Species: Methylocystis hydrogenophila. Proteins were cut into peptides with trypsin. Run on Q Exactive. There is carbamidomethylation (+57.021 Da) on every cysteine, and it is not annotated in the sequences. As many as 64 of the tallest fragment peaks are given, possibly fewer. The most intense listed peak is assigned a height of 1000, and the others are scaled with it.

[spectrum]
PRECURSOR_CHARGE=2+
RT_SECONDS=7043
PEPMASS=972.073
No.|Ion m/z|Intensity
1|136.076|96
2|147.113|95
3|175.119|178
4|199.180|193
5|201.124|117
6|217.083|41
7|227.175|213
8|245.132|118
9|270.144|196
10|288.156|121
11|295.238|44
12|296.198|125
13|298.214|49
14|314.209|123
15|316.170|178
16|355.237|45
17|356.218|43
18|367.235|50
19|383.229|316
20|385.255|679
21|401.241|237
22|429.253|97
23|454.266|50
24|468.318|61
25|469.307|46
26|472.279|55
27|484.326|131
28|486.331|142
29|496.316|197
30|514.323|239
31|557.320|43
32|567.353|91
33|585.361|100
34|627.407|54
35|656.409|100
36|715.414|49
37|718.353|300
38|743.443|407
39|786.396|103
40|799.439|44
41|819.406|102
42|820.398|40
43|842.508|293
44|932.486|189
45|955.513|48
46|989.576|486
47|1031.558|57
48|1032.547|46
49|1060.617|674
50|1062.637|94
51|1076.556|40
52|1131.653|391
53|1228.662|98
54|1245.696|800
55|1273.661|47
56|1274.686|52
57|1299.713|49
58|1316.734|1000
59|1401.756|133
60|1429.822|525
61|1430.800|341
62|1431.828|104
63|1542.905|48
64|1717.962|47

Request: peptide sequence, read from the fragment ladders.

Neutral precursor mass: 1942.131 Da, from m/z 972.073 at charge 2+.

y series (read from the C-terminus; start 19.018, water plus a proton):
y1 175.119: +156.101 = R
y3 385.255: +210.136 = a gap (could be L/I + P, in either order)
y4 484.326: +99.071 = V
y6 656.409: +172.083 = a gap (could be A + T, in either order)
y7 743.443: +87.034 = S
y8 842.508: +99.065 = V
y9 989.576: +147.068 = F
y10 1060.617: +71.041 = A
y11 1131.653: +71.036 = A
y12 1245.696: +114.043 = N
y13 1316.734: +71.038 = A
y14 1429.822: +113.088 = L/I
y15 1542.905: +113.083 = L/I
Remaining mass between the last y ion and MH+: 400.23 = an open gap

b ladder from the N-terminus, baseline proton = 1.007:
b2 227.175: +226.168 = a gap consistent with L/I + L/I
b3 314.209: +87.034 = S
b4 401.241: +87.032 = S
b5 514.323: +113.082 = L/I
b6 627.407: +113.084 = L/I

These steps get as far as <226.168>SSLLANAAFVS<172.083>V<210.136>R, leaving the gaps open. Read L as L or I.

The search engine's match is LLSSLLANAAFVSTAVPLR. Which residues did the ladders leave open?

LL accounts for the 226.168 gap (calc. 226.168).
TA accounts for the 172.083 gap (calc. 172.085).
PL accounts for the 210.136 gap (calc. 210.137).
Whole peptide: calculated 1942.125 Da, measured 1942.131.

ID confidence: 99%
Fragment matches:
ion	m/z
y1	175.119
a2	199.180
int LS	201.124
b2	227.175
int LSS-18	270.144
int LSS	288.156
b3-18	296.198
int LLA	298.214
b3	314.209
b4-18	383.229
y3	385.255
b4	401.241
y4	484.326
a5	486.331
b5-18	496.316
b5	514.323
y11-18^2	557.320
b6	627.407
y6	656.409
y14^2	715.414
y7	743.443
y8	842.508
y9	989.576
y10	1060.617
y11	1131.653
y12-17	1228.662
y12	1245.696
y13-17	1299.713
y13	1316.734
y14	1429.822
y15	1542.905